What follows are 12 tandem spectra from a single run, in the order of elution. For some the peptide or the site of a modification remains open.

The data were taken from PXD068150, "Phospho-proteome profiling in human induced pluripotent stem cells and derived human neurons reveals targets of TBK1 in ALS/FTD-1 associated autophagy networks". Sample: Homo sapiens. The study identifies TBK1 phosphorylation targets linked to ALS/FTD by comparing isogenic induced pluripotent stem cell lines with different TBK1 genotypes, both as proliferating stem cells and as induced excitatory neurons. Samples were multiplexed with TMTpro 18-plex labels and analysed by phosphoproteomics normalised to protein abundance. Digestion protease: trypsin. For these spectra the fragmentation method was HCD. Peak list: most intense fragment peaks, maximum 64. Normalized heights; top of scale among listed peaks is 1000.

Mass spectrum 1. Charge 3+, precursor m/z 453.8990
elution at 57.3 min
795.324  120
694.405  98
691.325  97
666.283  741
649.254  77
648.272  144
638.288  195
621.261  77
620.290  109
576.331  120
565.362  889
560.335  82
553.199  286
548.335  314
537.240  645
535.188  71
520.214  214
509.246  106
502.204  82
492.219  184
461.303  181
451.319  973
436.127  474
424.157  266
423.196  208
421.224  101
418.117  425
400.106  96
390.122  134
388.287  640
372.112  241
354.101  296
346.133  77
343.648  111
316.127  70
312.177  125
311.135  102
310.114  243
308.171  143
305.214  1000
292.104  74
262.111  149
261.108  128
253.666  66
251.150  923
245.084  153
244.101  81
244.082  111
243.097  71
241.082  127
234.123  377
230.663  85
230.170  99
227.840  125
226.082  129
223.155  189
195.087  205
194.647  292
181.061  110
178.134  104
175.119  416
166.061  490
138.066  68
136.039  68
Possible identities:
1) [Acetyl]-M[Oxidation]FSLEENK[TMTpro] - speculative, 30%
Observed mass: 1358.675 Da
Marked peaks: intact tag 305.214; b_3+ 424.157; y_1+ 451.319; a_4+ 509.246; b_4+ 537.240; y_2-NH3+ 548.335; y_2+ 565.362; a_5+ 638.288; b_5-H2O+ 648.272; b_5+ 666.283; y_3+ 694.405; b_6+ 795.324

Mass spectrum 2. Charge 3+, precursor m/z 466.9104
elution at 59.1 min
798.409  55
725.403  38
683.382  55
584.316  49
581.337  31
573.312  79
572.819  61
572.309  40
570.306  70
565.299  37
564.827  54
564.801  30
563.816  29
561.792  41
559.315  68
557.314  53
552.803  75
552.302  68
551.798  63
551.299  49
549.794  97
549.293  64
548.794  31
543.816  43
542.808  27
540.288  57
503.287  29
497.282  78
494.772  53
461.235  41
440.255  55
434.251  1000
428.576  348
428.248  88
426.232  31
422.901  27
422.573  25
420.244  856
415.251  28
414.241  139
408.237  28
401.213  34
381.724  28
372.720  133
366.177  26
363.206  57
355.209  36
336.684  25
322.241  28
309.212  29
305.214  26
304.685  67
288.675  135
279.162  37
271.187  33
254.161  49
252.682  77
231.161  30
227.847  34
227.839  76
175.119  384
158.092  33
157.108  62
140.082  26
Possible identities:
1) [TMTpro]-RDVS[Phospho]PERR - tentative, 55%
Observed mass: 1397.709 Da
Marked peaks: y_1-H2O+ 157.108; y_1-NH3+ 158.092; y_1+ 175.119; b_1++ 231.161; y_4++ 279.162; b_2++ 288.675; intact tag 305.214; y_6-H3PO4++ 363.206; b_4-H3PO4++ 372.720; precursor-H3PO4+++ 434.251; precursor-NH3+++ 461.235; y_4-NH3+ 540.288; y_4+ 557.314; b_2-NH3+ 559.315; b_7-H3PO4++ 563.816; y_6-H3PO4+ 725.403

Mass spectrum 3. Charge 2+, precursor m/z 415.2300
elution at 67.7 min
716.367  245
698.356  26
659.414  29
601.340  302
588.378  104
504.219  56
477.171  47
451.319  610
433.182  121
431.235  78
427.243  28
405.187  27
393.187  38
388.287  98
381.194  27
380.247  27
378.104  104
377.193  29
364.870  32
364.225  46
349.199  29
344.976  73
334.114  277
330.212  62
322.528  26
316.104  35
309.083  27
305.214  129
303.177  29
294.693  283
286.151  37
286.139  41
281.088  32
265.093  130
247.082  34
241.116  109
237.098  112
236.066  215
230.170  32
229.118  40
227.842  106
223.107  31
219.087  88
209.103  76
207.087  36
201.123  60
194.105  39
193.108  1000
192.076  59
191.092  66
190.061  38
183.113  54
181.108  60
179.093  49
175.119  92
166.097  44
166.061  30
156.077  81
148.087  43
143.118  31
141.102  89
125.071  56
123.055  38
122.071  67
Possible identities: no reliable match
Observed mass: 828.445 Da

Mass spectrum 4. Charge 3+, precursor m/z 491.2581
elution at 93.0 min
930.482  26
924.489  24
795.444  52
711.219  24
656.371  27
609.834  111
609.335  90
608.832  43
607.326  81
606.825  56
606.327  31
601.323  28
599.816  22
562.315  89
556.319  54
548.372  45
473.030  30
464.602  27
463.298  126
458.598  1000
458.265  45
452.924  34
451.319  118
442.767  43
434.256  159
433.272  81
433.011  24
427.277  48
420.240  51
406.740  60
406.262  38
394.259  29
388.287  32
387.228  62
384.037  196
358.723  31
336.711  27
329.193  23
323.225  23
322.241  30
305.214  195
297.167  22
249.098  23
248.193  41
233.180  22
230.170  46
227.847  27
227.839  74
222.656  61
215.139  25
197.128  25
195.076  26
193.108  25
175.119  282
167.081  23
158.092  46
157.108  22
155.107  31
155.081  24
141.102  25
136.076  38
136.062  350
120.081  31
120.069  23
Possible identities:
1) [TMTpro]-QEAS[Phospho]VELRR - fair, 65%
Observed mass: 1470.752 Da
Marked peaks: y_1-H2O+ 157.108; y_1-NH3+ 158.092; y_1+ 175.119; y_3++ 222.656; intact tag 305.214; y_5++ 336.711; y_7-H3PO4++ 406.740; y_3-NH3+ 427.277; b_1+ 433.272; precursor-H3PO4+++ 458.598; y_4-NH3+ 556.319; b_2+ 562.315; b_6-H3PO4+ 930.482

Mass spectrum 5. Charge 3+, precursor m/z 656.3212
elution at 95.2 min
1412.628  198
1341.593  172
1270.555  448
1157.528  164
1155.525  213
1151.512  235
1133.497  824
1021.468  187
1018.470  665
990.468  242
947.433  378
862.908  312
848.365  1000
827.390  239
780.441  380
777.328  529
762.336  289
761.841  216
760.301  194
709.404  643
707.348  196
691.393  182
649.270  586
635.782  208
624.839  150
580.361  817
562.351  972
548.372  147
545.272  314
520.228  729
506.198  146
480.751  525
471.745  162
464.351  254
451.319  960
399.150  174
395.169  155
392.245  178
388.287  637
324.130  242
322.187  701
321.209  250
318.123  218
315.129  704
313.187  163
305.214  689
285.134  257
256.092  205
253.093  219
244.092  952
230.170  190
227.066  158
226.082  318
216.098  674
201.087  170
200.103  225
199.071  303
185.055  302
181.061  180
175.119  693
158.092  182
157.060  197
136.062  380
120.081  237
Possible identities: no reliable match
Observed mass: 1965.942 Da

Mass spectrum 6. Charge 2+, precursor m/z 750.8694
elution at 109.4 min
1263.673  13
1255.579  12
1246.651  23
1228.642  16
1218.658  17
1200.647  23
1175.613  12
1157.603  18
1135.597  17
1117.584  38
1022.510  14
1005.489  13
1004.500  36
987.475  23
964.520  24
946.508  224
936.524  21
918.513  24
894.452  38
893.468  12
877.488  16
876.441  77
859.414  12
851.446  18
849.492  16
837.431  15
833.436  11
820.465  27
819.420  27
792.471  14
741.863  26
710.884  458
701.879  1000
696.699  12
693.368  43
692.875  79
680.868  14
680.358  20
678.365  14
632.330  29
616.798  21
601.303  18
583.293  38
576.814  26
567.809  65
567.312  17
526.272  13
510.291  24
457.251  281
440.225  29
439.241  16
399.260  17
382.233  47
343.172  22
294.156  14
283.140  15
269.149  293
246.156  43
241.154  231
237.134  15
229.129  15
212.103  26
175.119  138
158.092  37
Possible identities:
1) [TMTpro]-LDRMGS[Phospho]NPAR - fair, 70%
2) [TMTpro]-LDRMGS[Phospho]PNAR - speculative, 10%
Observed mass: 1499.724 Da
Marked peaks under the best match: y_1-NH3+ 158.092; y_1+ 175.119; int(NP) 212.103; y_2-NH3+ 229.129; y_2+ 246.156; int(NPA) 283.140; y_4-H2O+ 439.241; y_4-NH3+ 440.225; y_4+ 457.251; y_5-H3PO4+ 526.272; y_6-H3PO4+ 583.293; precursor-H3PO4++ 701.879; precursor-H2O++ 741.863; a_4+ 792.471; b_4+ 820.465; a_5+ 849.492; b_5+ 877.488; b_6-H3PO4+ 946.508; b_8-H3PO4+ 1157.603; b_9-H3PO4+ 1228.642; b_8+ 1255.579

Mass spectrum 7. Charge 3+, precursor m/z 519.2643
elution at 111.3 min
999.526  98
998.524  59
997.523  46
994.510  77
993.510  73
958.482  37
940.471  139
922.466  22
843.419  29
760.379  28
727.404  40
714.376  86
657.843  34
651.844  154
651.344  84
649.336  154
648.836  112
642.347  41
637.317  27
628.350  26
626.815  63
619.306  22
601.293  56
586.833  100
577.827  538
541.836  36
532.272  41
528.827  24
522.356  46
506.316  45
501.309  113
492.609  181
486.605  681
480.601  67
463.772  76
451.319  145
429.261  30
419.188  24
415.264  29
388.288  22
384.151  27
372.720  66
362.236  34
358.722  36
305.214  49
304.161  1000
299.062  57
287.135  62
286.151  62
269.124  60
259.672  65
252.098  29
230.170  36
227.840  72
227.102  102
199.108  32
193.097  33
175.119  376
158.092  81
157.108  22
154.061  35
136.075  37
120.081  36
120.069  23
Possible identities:
1) [TMTpro]-GRPEIS[Phospho]LDER - firm, 99%
Matched intensity: 64%
From protein: Histone-lysine N-methyltransferase SETD2 (SETD2, Q9BYW2)
Residues: 975-984
Observed mass: 1554.771 Da
Stretches of unproven order: P3-E4
Marked peaks: y_1-H2O+ 157.108; y_1-NH3+ 158.092; y_1+ 175.119; int(PE-CO) 199.108; int(PE) 227.102; b_2++ 259.672; y_2-H2O+ 286.151; y_2-NH3+ 287.135; y_2+ 304.161; intact tag 305.214; b_1+ 362.236; b_4++ 372.720; y_3+ 419.188; b_5++ 429.261; b_6-H3PO4++ 463.772; precursor-H3PO4+++ 486.605; b_2-NH3+ 501.309; y_4+ 532.272; b_8-H3PO4++ 577.827; y_5-H3PO4+ 601.293; b_8++ 626.815; b_9-H3PO4++ 642.347; y_6-H3PO4+ 714.376; b_4-NH3+ 727.404; y_7-H3PO4+ 843.419; y_8-H3PO4+ 940.471

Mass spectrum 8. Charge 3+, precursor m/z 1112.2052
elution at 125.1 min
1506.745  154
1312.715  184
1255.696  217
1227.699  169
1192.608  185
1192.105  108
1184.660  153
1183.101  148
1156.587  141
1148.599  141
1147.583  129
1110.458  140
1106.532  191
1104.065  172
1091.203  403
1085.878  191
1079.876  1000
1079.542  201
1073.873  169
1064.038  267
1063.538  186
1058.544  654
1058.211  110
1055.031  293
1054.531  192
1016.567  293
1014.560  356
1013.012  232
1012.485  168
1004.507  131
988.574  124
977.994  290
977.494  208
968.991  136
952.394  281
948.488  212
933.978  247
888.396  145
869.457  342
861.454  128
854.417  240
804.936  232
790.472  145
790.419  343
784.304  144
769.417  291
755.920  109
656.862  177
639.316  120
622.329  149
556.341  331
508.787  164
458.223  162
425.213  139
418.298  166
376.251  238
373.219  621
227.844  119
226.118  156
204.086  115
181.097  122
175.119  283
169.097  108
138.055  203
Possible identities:
1) [TMTpro]-ISREPEPAAGPQAEESATVSAPAPM[Oxidation]S[Phospho]PTR - firm, 99%
Matched intensity: 59%
From protein: Sodium channel modifier 1 (SCNM1, Q9BWG6)
Residues: 158-186
Observed mass: 3333.594 Da
Stretches of unproven order: S2-E4, P5-E6, P7-A8, P11-Q12, P22-A23, P24-S26, P27-T28
Marked peaks: int(PA) 169.097; y_1+ 175.119; int(PQ) 226.118; y_3+ 373.219; b_1+ 418.298; b_6++ 508.787; b_10++ 656.862; b_12++ 769.417; y_6+ 784.304; b_4+ 790.472; b_13++ 804.936; y_8-H3PO4+ 854.417; b_14++ 869.457; y_8-CH4SO+ 888.396; b_15++ 933.978; y_8+ 952.394; b_16++ 977.494; b_16++ isotope 977.994; a_6+ 988.574; b_17-NH3++ 1004.507; y_10-H3PO4+ 1012.485; b_17++ 1013.012; b_6+ 1016.567; b_18-H2O++ 1054.531; b_18-NH3++ 1055.031; b_18++ 1063.538; b_18++ isotope 1064.038; precursor-H3PO4+++ 1079.542; b_19-H2O++ 1104.065; precursor-NH3+++ 1106.532; y_10+ 1110.458; b_20-H2O++ 1147.583; b_20++ 1156.587; b_21-H2O++ 1183.101; b_8+ 1184.660; b_21++ 1192.105; b_21++ isotope 1192.608; a_9+ 1227.699; b_9+ 1255.696; b_10+ 1312.715

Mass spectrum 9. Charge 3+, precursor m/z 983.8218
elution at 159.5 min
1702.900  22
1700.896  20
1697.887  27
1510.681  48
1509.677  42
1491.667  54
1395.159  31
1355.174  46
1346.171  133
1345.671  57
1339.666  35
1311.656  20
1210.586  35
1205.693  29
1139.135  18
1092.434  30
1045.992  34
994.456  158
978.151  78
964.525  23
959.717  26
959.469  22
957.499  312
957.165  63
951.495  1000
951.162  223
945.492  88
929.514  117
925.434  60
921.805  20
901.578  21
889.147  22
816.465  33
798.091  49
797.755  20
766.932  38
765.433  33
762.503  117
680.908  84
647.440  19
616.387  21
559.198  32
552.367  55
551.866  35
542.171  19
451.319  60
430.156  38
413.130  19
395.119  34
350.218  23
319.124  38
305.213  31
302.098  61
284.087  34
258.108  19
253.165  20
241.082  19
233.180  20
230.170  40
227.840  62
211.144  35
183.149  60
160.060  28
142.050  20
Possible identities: no confident match
Observed mass: 2948.444 Da

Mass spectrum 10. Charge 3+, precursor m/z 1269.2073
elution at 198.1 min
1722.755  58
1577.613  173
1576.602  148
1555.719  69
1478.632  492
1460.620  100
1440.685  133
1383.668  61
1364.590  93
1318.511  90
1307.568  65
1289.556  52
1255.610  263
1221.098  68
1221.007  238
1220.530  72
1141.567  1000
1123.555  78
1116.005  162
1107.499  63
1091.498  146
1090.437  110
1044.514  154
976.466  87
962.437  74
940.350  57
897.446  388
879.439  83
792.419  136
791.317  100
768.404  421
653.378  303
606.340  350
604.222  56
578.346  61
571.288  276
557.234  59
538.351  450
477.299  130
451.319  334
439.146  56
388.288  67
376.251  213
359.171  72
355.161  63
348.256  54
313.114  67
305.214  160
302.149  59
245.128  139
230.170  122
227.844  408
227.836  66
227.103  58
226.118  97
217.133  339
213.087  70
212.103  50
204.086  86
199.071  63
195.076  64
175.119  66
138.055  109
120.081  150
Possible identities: not identified
Observed mass: 3804.600 Da

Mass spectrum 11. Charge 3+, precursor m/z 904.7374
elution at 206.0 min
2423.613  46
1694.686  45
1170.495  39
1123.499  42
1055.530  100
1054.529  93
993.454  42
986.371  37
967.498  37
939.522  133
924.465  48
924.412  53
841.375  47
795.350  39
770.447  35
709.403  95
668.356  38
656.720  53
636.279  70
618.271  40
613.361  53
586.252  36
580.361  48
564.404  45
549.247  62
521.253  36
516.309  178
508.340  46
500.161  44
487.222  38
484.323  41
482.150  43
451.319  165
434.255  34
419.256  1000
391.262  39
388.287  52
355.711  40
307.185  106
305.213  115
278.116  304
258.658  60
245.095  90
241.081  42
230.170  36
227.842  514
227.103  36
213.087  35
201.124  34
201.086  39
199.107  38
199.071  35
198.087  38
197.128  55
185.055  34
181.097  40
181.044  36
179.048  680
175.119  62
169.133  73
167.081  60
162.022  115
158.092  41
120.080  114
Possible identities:
1) [TMTpro]-NPPPPC[Carbamidomethyl]SPM[Oxidation]LEAS[Phospho]DDEALLVC[Carbamidomethyl] - fair, 80%
Observed mass: 2711.190 Da
Marked peaks: y_1+ 179.048; y_2+ 278.116; intact tag 305.213; a_1+ 391.262; b_1+ 419.256; int(PM[Oxidation]LE) 487.222; b_2+ 516.309; int(PPPPC[Carbamidomethyl]) 549.247; b_3+ 613.361; int(PPPPC[Carbamidomethyl]S) 636.279; b_6+ 967.498; b_7+ 1054.529; b_7+ isotope 1055.530

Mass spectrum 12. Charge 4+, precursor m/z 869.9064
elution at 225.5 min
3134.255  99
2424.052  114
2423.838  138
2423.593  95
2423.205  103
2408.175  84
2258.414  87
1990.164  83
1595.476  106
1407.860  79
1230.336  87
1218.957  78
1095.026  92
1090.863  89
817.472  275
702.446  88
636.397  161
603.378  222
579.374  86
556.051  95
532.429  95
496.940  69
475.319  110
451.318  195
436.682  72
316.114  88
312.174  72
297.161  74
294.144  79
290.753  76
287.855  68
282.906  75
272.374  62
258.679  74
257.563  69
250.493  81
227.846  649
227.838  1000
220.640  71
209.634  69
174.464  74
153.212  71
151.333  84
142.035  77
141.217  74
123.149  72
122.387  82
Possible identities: none found
Observed mass: 3475.596 Da